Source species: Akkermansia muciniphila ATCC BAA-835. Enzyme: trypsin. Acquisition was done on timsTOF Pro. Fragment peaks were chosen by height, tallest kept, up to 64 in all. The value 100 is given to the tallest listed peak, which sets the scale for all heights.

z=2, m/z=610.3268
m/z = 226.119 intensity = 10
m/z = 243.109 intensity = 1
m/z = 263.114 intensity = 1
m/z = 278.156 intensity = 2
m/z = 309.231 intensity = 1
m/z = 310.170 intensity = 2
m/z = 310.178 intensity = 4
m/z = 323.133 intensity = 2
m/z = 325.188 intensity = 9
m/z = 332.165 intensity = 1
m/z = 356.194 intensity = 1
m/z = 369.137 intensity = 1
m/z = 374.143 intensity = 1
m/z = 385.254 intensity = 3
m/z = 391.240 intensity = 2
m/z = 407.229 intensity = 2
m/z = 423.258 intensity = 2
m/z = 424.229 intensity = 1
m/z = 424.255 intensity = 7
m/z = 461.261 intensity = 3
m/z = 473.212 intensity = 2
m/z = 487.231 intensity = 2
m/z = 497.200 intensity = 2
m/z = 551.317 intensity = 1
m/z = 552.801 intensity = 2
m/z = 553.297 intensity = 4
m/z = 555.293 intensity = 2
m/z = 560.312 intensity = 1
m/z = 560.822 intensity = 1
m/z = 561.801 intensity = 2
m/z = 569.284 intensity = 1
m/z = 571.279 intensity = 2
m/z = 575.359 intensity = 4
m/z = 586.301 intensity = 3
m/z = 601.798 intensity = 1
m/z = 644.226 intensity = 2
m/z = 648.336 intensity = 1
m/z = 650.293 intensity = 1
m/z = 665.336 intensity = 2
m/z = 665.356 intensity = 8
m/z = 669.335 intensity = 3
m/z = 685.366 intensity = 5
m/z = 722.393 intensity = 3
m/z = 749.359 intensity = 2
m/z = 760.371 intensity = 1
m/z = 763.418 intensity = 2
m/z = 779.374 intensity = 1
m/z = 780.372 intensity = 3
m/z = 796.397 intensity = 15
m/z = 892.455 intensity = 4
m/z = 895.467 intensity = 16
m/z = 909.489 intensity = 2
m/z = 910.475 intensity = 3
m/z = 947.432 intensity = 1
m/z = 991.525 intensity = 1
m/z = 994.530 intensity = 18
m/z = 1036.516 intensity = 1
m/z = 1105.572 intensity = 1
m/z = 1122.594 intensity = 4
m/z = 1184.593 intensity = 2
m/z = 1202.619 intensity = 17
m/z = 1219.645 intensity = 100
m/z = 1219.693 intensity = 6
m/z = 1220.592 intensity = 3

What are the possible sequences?
PQVVMNQLYK - almost certain

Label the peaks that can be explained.
226.119: b2, 310.178: y2, 325.188: b3, 356.194: NQL internal, 407.229: b4-NH3, 423.258: y3, 424.255: b4, 487.231: MNQL internal, 551.317: y4, 555.293: b5, 561.801: y9(2+), 648.336: y5-NH3, 665.356: y5, 669.335: b6, 779.374: b7-H2O, 780.372: b7-NH3, 796.397: y6, 895.467: y7, 910.475: b8, 994.530: y8, 1105.572: y9-NH3, 1122.594: y9, 1219.645: p

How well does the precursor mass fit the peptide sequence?
Calc. m/z 610.3288, error -3.3 ppm.

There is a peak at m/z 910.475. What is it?
The ion observed at m/z 910.475 is b8. It represents the first 8 residues (PQVVMNQL), charge 1+.

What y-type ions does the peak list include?
y2, y3, y4, y5, y6, y7, y8 and y9.

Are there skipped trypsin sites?
The peptide contains none.